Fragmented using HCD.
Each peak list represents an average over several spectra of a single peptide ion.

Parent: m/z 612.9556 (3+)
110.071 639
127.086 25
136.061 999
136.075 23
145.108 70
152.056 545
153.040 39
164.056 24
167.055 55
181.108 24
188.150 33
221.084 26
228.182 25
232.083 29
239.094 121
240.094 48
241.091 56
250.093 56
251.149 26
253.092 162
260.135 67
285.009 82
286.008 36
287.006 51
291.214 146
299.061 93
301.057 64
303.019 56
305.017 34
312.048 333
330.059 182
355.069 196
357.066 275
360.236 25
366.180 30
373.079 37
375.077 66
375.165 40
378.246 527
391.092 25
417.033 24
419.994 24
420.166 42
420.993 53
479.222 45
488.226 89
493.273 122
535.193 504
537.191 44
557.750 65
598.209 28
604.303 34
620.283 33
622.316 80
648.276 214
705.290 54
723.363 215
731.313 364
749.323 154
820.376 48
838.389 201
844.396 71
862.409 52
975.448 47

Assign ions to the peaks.
y1 291.214, y2 378.246, y3 493.273, y4 622.316, y5 723.363, y6 838.389, y7 975.448, y7 2+ 488.226, b1 260.135, b2 420.166, b3 535.193, b4 648.276, b5 749.323, b6 862.409, b8 2+ 557.750, y2-H2O 360.236, y4-H2O 604.303, y6-H2O 820.376, y7-H2O 2+ 479.222, b5-H2O 731.313, b6-H2O 844.396, a4 620.283, internal LH 251.149, internal HD 253.092, internal LHD 366.180, immonium H 110.071, tag ion 145.108

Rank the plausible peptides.
(itraq4)-DC(cam)DITLHDTEDSK(itraq4) (confident, 99%)

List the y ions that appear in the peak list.
y1, y2, y3, y4, y5, y6 and y7.

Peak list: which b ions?
b1, b2, b3, b4, b5, b6 and b8.

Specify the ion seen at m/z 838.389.
The signal at m/z 838.389 corresponds to y6, namely the last 6 residues (DTEDSK), charge 1+.